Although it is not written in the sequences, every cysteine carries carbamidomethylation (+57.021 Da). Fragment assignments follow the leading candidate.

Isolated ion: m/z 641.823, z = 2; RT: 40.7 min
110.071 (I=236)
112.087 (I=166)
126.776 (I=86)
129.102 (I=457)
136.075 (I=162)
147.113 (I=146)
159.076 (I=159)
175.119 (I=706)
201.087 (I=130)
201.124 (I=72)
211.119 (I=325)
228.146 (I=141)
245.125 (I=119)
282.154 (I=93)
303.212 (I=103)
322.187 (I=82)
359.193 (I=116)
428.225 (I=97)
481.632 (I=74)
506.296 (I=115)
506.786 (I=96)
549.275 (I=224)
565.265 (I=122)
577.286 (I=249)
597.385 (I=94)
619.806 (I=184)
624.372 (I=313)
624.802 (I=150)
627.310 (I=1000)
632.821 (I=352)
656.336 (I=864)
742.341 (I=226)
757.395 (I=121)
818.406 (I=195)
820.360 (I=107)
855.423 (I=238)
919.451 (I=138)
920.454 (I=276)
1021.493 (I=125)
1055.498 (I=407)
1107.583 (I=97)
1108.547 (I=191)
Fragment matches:
ion	m/z
y1	175.119
y5	627.310
y6	742.341
y7	855.423
y9	1055.498
b2	228.146
b4	428.225
b6	656.336
b7	757.395
b8	920.454
b9	1021.493
b10	1108.547
y2-NH3	245.125
b2-NH3	211.119
b3-NH3	282.154
prec-H2O++	632.821
int(AE)	201.087
R-NH3 immonium	112.087
Y immonium	136.075
Plausible peptides:
  ARAEIDTYTSR | 99%
Formula: C53H87N17O20
Theoretical neutral mass: 1281.6313 Da
Bond coverage: 8 of 10
Neutral mass: 1281.631 Da

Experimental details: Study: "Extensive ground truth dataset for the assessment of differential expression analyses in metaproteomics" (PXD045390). Proteolytic enzyme: trypsin. Instrument = Orbitrap Exploris 480; fragmentation = HCD.